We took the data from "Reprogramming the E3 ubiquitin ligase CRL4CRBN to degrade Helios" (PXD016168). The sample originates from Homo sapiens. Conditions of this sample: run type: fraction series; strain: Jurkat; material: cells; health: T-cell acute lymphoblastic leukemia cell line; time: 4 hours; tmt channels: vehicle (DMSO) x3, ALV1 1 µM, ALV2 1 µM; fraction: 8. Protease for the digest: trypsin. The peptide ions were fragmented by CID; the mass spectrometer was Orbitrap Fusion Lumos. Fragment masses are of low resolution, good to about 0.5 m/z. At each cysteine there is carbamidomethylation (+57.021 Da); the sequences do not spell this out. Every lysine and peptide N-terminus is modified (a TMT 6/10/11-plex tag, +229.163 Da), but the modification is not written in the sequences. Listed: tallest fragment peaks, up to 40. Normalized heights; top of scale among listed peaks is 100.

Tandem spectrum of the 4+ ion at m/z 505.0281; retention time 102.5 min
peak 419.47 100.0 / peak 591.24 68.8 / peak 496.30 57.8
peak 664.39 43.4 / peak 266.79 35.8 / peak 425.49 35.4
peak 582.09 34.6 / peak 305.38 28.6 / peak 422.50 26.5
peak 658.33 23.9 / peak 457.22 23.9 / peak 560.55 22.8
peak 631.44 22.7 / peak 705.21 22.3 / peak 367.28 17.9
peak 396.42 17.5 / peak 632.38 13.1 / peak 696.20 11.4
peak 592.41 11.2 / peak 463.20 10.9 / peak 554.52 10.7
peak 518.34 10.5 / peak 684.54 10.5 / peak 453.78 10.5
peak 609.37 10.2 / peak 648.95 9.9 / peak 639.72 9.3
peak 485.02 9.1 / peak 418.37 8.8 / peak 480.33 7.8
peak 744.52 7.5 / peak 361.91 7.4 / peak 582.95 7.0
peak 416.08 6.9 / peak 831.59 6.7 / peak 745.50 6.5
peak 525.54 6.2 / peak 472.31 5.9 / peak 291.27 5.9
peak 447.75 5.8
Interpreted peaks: 305.38 -> b_3^2, 367.28 -> b_1, 396.42 -> b_8^3, 419.47 -> b_5^2, 425.49 -> b_9^3, 480.33 -> b_2, 485.02 -> y_8^2, 518.34 -> y_4, 525.54 -> b_7^2, 591.24 -> y_10^2, 609.37 -> b_3, 631.44 -> y_5, 705.21 -> y_12^2, 744.52 -> y_6, 831.59 -> y_7
ID: HLEIN(+0.98)PDHSIIETLR (0.95)
Formula: C86[13C]4H146N23[15N]O28; Calculated monoisotopic mass: 2016.0843 Da; Backbone bonds with an ion: 9 of 14; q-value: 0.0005; Source protein: Heat shock protein HSP 90-alpha (HSP90AA1, P07900)